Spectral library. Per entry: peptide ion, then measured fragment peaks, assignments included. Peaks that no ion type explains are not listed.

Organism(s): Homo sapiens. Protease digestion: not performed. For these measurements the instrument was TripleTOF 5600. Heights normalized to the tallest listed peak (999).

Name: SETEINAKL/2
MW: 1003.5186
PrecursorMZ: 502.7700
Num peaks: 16
102.054 54 Imm-E
189.090 488 a2
217.083 383 b2
228.136 44 int IN
260.198 81 y2
299.175 41 int INA
300.120 62 b3-18
318.126 126 b3
429.162 113 b4-18
445.277 202 y4
447.169 46 b4
558.360 268 y5
687.416 131 y6
745.350 54 b7
770.454 191 y7-18
788.456 999 y7
Conf.: 0.90
Lower-ranked matches: SETELKQVA 0.05